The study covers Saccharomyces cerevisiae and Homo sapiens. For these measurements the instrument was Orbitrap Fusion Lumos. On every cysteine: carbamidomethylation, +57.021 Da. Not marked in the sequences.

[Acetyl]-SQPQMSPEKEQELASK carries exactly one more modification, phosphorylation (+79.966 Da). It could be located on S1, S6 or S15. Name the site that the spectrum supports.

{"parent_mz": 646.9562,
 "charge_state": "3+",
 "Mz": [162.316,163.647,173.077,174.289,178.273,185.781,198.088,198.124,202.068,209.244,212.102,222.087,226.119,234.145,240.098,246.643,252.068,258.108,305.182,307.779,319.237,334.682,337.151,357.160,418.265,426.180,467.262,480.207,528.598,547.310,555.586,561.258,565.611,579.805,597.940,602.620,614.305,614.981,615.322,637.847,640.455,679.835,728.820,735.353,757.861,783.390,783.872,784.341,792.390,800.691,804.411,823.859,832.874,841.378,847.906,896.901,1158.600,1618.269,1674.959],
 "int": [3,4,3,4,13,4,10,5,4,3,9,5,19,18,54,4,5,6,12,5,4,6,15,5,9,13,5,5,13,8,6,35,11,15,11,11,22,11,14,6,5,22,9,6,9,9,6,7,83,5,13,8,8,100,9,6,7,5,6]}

Ion(s) b2 at 258.108, y12(2+) at 728.820 and y14(2+) at 841.378: match for S6, no match for S1. It is S6, and not S15, that fits y2 at 234.145, y10(2+) at 579.805 and y7 at 804.411. S6 is the modified position, so the peptide reads [Acetyl]-SQPQMS[Phospho]PEKEQELASK.

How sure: firm
Peak assignments:
198.124,int(QP-CO)
226.119,int(QP)
234.145,y2
240.098,b2-H2O
258.108,b2
305.182,y3
337.151,b3-H2O
357.160,int(PQM)
418.265,y4
547.310,y5
561.258,y14(3+)
579.805,y10(2+)
679.835,y12-H3PO4(2+)
728.820,y12(2+)
784.341,y13-NH3(2+)
792.390,y14-H3PO4(2+)
804.411,y7
832.874,y14-NH3(2+)
841.378,y14(2+)
1158.600,y10